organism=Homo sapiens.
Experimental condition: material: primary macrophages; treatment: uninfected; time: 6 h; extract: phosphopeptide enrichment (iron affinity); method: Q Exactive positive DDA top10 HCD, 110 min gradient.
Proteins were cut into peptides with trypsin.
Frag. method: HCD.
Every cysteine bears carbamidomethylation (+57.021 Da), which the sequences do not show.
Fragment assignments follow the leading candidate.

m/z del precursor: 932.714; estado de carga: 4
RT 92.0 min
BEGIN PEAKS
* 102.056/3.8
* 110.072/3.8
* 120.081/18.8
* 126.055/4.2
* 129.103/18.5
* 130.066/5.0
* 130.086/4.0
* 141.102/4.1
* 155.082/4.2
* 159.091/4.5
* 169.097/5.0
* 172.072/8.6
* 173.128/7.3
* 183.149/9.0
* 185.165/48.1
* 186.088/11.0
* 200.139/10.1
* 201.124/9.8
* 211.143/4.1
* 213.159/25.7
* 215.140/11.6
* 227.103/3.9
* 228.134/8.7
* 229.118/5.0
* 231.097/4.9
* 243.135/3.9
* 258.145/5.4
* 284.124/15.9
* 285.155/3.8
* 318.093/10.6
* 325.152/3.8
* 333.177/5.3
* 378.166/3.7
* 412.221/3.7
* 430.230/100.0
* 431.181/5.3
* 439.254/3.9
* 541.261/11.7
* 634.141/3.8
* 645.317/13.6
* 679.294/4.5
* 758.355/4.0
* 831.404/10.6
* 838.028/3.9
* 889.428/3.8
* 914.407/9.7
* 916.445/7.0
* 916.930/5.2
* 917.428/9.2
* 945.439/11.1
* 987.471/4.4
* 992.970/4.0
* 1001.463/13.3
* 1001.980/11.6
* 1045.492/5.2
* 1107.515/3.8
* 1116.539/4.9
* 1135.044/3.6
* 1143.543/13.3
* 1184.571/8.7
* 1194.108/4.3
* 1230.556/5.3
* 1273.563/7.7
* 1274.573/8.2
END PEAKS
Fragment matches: 333.177 [y(3) +GEK], 430.230 [y(4) +P], 645.317 [y(6) +SQ], 831.404 [y(7) +W], 945.439 [y(8) +N], 1273.563 [y(11) +NDV], 916.445 [y(17)++], 1143.543 [y(22)++], 213.159 [b(2) +LV], 758.355 [b(7)], 1045.492 [b(10) +SSL], 1116.539 [b(11) +A], 129.103 [y(1)-H2O], 130.086 [y(1)-NH3], 258.145 [y(2)-H2O], 130.066 [y(2)-NH3++], 412.221 [y(4)-H2O], 541.261 [y(5)-NH3], 992.970 [y(19)-NH3++], 1135.044 [y(22)-NH3++], 1184.571 [y(23)-NH3++], 914.407 [b(9)-H2O], 185.165 [a(2)], 155.082 [internal-PG], 172.072 [internal-GN], 173.128 [internal-SL-CO], 186.088 [internal-AN], 200.139 [internal-NL-CO], 201.124 [internal-SL], 228.134 [internal-NL], 229.118 [internal-DL], 284.124 [internal-PGE], 285.155 [internal-GNL], 318.093 [internal-SDD], 102.056 [E immonium], 159.091 [W immonium], 1274.573 [y(11) M+1]
Assignment: LVSDDLDSSLANLVGNLGIGNGTTKNDVNWSQPGEK, probability 90%
Mods: none | Formula: C158H255N45O59 | Matched intensity: 73% | Bond coverage: 12 of 35 | Protein: Phosphatidylinositol-binding clathrin assembly protein (PICALM, Q13492) | Residues: 535-570 | Taxon: Homo sapiens | Measured neutral mass: 3726.827 Da